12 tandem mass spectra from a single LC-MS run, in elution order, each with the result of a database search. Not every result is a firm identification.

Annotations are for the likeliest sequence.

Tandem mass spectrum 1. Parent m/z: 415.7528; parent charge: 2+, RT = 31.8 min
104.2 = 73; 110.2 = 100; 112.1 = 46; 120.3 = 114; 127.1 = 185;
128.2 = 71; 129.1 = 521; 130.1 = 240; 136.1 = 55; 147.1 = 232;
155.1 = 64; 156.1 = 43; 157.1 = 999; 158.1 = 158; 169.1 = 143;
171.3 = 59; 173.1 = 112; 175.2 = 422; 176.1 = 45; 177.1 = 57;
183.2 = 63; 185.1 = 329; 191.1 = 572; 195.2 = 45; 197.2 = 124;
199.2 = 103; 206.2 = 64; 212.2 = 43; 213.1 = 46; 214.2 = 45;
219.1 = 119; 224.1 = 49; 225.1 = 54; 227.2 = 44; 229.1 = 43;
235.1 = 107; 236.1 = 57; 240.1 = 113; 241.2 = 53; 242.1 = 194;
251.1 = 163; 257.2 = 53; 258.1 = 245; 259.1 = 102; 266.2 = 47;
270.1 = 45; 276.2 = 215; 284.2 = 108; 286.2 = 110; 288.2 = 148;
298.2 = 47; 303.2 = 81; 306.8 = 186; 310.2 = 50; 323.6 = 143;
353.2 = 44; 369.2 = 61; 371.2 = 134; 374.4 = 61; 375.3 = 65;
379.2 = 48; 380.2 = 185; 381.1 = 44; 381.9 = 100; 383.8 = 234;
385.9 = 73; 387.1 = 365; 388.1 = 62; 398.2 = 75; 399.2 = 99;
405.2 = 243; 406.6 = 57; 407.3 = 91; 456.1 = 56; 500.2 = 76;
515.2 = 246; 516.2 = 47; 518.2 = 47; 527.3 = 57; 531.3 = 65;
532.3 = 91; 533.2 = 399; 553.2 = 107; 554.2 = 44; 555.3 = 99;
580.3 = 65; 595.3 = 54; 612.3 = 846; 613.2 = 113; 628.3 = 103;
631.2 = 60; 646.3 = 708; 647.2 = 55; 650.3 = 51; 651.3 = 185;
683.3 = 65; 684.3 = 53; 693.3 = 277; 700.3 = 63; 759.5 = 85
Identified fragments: y1 +K = 147.1; y2 +E = 276.2; y3 +E = 405.2; y4 +K = 533.2; y5 +L = 646.3; y6 +L = 759.5; y6(2+) = 380.2; b2 +AL = 185.1; b3 +L = 298.2; b5 +KE = 555.3; y1-H2O = 129.1; y4-H2O = 515.2; y5-H2O = 628.3; a2 = 157.1; a3 = 270.1; y2-H2O or y4-H2O(2+) = 258.1; y5 13C = 647.2
Candidates, best first: {"ALLKEEK": "90%"}
PTMs: none
Mass error: +0.2 ppm
Intensity explained: 34%
Bond coverage: 6 of 6

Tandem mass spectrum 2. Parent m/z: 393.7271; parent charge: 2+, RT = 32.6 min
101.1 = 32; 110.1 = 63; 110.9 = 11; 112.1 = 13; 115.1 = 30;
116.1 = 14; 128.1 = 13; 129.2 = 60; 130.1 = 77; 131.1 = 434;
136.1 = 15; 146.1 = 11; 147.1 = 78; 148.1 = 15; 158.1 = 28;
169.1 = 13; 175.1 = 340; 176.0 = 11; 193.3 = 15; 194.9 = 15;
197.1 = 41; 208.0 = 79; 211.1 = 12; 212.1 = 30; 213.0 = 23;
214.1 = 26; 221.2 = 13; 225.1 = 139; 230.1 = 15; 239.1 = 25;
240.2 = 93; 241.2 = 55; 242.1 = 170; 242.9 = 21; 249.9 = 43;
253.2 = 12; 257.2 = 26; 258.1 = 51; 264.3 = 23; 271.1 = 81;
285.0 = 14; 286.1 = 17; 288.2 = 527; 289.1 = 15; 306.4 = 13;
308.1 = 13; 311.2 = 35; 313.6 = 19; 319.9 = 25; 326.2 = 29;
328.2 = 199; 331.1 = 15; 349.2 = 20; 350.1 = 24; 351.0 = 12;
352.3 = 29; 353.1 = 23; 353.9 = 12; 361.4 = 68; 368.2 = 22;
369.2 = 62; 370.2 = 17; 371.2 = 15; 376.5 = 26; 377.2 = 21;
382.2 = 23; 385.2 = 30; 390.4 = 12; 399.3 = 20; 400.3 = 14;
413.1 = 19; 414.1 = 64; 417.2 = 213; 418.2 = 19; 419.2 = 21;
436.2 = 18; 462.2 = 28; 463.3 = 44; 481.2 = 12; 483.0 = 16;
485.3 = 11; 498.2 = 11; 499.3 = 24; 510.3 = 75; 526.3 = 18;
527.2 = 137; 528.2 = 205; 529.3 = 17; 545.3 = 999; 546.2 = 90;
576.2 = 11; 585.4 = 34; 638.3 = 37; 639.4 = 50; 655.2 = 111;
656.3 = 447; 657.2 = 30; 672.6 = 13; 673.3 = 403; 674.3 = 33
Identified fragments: y1 +R = 175.1; y2 +I = 288.2; y3 +E = 417.2; y4 +K = 545.3; y6 +GA = 673.3; b3 +(ac)-AGA = 242.1; b5 +KE = 499.3; y1-NH3 = 158.1; y2-NH3 = 271.1; y4-H2O = 527.2; y4-NH3 = 528.2; y6-H2O(2+) = 328.2; a3 = 214.1; y3 13C = 418.2; y4-NH3 13C = 529.3; y4 13C = 546.2; y6 13C = 674.3
Candidates, best first: {"(ac)-AGAKEIR": "70%"}

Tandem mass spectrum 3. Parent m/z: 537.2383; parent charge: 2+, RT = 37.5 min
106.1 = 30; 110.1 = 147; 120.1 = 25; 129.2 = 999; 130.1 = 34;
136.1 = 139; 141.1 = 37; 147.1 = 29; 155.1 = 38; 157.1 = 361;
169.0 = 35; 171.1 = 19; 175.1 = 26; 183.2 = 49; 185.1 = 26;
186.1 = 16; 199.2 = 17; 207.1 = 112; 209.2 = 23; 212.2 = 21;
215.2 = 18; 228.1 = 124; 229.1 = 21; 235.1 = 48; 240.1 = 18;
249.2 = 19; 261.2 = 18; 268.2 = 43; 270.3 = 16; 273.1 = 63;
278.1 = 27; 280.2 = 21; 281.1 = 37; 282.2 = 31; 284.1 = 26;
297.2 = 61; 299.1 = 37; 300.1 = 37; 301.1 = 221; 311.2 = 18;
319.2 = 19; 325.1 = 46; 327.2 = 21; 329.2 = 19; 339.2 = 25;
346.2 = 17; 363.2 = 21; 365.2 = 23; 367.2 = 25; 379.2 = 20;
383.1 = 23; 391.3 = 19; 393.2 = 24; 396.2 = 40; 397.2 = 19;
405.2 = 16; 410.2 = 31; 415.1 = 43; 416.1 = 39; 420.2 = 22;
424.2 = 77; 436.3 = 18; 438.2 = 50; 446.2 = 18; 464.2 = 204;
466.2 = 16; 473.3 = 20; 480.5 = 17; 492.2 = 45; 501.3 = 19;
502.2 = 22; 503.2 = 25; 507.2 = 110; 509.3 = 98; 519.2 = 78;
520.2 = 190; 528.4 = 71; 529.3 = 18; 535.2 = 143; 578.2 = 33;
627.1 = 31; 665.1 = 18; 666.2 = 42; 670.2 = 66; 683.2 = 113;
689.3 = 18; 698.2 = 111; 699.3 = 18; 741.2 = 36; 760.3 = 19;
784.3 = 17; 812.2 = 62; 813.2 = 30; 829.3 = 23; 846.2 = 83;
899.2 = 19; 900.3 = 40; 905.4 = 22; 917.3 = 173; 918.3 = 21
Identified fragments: y1 +S = 106.1; y3 +YN = 383.1; y4 +H = 520.2; y5 +Y = 683.2; y6 +Y = 846.2; y7 +A = 917.3; b2 +GV = 157.1; b3 +A = 228.1; y3-H2O = 365.2; y4-H2O = 502.2; y5-NH3 = 666.2; y7-NH3 = 900.3; a2 = 129.2; imm H = 110.1; imm Y = 136.1; y7 13C = 918.3
Candidates, best first: {"GVAYYHYNS": "95%"}
PTMs: none
Mass error: +0.6 ppm
Intensity explained: 43%
Bond coverage: 6 of 8

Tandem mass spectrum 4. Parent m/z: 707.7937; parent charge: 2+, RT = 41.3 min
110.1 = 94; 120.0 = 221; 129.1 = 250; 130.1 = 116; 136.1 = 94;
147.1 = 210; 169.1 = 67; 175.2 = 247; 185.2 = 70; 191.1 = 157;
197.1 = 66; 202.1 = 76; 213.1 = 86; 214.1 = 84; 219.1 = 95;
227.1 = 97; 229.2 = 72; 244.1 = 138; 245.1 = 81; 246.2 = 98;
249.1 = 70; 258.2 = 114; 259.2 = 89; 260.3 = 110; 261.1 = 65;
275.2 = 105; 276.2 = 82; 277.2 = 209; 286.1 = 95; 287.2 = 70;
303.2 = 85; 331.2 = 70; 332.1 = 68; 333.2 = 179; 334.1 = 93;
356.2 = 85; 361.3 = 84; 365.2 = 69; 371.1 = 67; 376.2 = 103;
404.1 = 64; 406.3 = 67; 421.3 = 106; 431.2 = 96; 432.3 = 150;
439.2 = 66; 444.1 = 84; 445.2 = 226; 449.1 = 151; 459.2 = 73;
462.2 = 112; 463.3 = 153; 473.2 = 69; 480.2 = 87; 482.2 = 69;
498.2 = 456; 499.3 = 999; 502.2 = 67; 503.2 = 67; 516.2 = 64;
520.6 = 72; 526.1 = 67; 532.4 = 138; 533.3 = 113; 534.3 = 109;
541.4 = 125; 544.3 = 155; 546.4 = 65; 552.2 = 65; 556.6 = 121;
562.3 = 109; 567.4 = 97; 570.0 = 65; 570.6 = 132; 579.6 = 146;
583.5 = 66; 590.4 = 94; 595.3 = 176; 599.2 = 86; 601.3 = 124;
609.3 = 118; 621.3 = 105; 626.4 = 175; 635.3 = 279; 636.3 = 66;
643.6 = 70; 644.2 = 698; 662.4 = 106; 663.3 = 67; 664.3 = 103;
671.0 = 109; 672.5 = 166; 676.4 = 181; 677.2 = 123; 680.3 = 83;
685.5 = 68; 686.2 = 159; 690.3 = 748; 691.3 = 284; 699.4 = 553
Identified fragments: no assignments
Candidates, best first: unidentified

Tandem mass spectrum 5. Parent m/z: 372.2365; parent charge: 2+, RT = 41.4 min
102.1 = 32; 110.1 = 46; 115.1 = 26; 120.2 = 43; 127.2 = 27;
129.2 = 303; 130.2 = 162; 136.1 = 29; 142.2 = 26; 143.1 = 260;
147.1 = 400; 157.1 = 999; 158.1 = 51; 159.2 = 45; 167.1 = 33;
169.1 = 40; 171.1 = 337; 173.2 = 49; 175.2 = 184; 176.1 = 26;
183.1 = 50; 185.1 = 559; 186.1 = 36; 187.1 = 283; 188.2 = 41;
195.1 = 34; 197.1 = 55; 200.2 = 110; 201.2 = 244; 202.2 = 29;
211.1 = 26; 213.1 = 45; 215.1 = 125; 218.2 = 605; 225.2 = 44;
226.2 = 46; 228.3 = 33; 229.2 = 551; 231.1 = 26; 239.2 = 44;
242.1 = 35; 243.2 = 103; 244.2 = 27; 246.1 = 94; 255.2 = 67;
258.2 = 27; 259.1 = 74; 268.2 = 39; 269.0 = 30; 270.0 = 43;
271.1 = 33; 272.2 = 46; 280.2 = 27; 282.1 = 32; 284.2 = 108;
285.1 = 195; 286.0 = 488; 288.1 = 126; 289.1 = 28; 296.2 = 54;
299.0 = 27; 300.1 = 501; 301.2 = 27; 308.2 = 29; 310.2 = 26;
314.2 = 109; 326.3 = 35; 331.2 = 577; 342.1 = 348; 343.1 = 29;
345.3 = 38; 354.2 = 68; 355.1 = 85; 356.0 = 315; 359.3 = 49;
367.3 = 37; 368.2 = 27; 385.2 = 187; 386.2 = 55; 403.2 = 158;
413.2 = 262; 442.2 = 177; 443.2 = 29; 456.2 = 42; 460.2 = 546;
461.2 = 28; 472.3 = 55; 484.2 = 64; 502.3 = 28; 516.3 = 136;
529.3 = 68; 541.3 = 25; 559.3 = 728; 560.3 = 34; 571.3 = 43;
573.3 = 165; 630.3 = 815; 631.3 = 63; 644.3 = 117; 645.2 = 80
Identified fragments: y1 +K = 147.1; y2 +A = 218.2; y3 +L = 331.2; y4 +E = 460.2; y5 +V = 559.3; y6 +A = 630.3; b2 +LA = 185.1; b3 +V = 284.2; b4 +E = 413.2; y3-NH3 = 314.2; y4-H2O = 442.2; y5-H2O = 541.3; b2-H2O = 167.1; a2 = 157.1; a4 = 385.2; y4 13C = 461.2; y5 13C = 560.3; y6 13C = 631.3
Candidates, best first: {"LAVELAK": "95%"}
PTMs: none
Mass error: -0.6 ppm
Intensity explained: 45%
Bond coverage: 6 of 6

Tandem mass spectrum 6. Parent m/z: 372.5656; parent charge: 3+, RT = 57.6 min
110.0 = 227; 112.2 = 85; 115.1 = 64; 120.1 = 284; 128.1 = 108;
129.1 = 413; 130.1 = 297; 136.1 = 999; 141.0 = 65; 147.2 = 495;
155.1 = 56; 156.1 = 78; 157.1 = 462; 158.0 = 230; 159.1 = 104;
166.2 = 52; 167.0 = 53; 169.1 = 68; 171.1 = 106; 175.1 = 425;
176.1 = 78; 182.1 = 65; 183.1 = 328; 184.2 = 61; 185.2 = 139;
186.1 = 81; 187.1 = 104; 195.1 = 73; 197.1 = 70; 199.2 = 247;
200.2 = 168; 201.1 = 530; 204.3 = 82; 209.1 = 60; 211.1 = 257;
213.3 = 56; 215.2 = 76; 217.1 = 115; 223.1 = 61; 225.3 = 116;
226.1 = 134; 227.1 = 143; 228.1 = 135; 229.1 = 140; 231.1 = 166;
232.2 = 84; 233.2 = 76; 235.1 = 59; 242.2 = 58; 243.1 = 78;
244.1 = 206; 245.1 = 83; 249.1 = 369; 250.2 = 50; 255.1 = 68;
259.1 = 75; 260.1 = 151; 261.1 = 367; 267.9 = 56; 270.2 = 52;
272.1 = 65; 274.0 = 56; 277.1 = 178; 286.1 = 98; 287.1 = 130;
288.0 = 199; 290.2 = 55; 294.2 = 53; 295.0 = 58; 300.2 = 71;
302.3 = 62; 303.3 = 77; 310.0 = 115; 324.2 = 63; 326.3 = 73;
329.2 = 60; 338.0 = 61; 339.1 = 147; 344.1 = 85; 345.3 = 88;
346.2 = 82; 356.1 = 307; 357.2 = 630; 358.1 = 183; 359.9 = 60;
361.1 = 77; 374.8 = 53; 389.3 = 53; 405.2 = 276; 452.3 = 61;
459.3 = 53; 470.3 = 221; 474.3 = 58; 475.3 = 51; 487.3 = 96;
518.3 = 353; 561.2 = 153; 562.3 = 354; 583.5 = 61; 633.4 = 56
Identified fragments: no assignments
Candidates, best first: unassigned

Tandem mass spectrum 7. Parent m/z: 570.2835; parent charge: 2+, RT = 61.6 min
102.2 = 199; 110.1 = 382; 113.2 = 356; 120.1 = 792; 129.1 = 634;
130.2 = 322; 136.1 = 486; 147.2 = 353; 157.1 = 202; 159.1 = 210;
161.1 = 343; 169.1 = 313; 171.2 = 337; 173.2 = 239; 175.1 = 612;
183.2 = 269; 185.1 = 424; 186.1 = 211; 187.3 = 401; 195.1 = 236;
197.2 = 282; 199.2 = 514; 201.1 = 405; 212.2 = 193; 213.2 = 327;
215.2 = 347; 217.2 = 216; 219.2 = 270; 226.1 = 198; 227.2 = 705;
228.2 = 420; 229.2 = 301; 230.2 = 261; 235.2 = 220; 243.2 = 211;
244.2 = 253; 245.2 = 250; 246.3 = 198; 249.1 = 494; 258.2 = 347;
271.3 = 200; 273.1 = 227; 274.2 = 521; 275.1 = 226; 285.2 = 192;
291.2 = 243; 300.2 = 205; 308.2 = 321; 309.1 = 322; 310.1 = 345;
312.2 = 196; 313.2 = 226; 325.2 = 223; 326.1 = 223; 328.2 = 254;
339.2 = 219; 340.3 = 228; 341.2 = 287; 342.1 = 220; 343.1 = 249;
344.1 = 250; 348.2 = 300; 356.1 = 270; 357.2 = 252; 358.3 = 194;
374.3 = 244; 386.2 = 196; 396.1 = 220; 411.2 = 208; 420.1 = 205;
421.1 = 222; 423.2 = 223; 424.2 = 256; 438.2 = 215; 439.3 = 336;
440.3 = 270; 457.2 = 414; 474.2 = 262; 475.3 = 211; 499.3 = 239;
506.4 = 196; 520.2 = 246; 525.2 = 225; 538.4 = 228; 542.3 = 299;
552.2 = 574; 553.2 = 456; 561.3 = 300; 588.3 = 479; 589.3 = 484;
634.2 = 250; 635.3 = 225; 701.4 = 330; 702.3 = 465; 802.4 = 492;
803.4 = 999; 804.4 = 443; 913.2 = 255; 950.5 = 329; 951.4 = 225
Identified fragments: no assignments
Candidates, best first: no peptide assigned

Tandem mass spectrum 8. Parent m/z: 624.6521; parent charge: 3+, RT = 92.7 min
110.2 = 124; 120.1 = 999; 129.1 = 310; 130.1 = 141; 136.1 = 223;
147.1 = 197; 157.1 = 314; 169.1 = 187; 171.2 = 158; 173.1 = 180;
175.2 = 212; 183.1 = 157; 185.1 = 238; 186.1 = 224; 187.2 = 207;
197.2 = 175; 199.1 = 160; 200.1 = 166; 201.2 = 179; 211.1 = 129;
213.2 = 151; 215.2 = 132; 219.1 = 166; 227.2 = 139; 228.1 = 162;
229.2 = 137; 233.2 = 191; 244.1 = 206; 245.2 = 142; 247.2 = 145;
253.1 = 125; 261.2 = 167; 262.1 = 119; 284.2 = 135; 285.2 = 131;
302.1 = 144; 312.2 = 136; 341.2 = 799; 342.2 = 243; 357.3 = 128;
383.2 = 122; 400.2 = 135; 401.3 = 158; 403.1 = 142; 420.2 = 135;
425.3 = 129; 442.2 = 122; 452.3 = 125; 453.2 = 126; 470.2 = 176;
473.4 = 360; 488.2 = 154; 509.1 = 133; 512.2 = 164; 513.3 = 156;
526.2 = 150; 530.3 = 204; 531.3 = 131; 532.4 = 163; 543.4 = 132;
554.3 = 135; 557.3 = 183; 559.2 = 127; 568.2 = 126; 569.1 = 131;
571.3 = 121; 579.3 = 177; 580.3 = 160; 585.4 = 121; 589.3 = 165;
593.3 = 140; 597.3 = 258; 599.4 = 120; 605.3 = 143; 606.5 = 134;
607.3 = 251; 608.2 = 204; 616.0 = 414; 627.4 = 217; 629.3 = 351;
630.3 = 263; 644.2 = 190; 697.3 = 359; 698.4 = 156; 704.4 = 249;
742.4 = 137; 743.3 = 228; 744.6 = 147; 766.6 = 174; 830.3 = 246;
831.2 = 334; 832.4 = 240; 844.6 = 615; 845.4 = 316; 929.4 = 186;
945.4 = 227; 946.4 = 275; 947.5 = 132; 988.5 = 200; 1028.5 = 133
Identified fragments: no assignments
Candidates, best first: no peptide assigned

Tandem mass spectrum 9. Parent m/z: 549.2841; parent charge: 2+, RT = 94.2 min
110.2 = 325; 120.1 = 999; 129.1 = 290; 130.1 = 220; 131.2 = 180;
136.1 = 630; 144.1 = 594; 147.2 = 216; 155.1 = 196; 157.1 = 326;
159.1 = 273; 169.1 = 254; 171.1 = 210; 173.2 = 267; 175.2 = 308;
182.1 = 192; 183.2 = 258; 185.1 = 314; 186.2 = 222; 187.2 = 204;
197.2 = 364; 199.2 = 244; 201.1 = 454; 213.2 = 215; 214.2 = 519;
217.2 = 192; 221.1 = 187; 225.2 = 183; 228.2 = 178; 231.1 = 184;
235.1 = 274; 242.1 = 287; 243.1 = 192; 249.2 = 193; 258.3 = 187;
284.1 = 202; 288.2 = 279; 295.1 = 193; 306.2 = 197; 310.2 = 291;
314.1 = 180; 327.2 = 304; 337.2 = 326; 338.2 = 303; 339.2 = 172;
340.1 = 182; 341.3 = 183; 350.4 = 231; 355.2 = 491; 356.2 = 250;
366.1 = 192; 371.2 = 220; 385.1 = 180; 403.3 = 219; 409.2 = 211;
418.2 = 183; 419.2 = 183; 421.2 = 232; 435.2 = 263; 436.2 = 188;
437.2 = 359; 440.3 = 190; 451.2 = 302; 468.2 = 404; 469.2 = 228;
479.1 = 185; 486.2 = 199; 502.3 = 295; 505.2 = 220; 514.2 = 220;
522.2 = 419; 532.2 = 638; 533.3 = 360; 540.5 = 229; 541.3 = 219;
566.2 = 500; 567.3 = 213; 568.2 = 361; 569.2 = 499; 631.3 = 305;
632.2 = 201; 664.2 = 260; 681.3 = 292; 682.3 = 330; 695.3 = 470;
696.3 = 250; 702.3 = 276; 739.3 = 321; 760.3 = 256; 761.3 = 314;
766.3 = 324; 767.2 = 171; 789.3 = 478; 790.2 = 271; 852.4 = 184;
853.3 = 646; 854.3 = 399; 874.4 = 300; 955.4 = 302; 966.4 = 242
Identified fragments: no assignments
Candidates, best first: none found

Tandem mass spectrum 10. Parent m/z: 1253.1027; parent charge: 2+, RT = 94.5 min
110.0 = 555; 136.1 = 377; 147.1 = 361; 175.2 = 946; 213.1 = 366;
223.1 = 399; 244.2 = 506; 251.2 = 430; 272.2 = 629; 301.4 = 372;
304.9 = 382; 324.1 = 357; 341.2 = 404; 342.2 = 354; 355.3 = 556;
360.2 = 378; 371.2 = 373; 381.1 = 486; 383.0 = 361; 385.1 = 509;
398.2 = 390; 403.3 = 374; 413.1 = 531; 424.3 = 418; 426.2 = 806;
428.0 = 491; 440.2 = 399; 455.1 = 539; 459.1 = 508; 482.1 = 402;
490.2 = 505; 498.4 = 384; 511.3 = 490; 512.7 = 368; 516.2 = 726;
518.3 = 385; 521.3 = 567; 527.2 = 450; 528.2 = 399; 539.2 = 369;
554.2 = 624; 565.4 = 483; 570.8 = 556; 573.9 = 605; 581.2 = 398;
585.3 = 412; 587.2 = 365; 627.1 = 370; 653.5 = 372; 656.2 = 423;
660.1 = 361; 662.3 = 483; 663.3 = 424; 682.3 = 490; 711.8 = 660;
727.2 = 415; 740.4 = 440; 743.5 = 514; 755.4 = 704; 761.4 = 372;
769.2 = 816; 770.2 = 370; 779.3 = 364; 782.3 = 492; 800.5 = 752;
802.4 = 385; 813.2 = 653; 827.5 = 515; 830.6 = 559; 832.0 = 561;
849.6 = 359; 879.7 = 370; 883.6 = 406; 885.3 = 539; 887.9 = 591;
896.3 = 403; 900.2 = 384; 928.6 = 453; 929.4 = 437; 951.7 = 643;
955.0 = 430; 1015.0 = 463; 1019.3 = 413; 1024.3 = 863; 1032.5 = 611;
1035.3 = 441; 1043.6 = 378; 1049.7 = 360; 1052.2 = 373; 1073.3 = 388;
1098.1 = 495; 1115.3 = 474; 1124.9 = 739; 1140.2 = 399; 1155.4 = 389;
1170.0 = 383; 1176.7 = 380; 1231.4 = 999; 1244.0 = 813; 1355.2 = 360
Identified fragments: no assignments
Candidates, best first: not identified

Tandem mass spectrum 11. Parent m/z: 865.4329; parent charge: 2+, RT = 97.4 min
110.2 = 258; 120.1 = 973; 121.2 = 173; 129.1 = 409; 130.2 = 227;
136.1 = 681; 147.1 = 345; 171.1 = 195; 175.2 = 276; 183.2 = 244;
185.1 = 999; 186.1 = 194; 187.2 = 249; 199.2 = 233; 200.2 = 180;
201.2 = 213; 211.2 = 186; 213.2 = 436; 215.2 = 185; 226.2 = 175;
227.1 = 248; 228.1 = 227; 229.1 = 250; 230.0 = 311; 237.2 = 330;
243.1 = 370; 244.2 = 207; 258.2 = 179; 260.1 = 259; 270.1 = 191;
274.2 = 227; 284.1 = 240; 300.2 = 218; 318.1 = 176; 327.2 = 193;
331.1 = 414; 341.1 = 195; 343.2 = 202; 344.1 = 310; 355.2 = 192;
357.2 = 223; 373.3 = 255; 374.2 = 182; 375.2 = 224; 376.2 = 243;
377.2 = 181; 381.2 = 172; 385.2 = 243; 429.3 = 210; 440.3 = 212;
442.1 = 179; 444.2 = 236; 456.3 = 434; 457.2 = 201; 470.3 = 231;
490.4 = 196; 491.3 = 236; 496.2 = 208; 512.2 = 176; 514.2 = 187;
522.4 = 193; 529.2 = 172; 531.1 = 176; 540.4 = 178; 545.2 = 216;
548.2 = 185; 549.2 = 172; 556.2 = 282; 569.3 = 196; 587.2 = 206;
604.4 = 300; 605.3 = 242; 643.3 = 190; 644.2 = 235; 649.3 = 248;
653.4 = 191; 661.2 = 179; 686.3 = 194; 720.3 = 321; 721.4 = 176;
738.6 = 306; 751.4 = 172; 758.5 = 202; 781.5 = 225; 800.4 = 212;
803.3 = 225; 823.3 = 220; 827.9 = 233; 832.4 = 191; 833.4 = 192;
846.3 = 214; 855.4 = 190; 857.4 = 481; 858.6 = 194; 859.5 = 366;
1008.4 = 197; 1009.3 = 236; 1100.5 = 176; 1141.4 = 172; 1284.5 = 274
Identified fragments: no assignments
Candidates, best first: no reliable match

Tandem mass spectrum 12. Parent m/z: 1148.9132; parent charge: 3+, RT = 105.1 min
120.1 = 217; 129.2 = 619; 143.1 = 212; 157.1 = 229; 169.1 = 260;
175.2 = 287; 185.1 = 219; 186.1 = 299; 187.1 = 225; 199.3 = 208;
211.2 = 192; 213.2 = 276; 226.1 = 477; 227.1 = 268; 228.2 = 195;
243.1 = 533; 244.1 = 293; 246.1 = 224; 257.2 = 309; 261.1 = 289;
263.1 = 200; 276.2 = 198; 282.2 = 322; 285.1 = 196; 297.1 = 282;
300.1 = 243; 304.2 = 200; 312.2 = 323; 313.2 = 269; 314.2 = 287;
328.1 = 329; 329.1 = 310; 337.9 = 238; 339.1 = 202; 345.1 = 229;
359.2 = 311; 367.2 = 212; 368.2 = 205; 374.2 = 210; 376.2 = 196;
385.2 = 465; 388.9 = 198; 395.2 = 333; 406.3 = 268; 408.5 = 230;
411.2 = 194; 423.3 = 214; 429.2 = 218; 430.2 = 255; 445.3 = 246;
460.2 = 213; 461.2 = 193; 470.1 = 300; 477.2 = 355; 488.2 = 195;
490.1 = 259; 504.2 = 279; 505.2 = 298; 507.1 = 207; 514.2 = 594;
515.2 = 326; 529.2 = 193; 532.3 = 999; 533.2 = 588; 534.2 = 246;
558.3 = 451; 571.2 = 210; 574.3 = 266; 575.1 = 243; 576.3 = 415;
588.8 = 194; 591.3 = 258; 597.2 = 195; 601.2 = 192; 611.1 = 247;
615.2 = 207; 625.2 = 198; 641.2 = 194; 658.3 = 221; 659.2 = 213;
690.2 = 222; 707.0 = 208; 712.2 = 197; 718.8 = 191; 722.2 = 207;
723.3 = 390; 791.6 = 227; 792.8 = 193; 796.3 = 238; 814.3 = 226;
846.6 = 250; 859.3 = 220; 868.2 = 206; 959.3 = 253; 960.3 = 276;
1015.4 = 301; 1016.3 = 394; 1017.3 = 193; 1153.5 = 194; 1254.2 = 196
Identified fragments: no assignments
Candidates, best first: not identified

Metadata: The sample is from Salmonella phage SPN3US. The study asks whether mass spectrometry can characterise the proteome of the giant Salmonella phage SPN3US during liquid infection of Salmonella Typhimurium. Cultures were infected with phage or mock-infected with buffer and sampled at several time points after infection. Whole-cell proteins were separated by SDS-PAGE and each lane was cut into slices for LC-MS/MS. Experimental condition: material: cells; medium: M9CA medium with glucose. Protein cleavage by trypsin. The peptides were measured on Orbitrap Fusion Lumos. Fragments were measured at unit resolution, so match them within 0.5 m/z.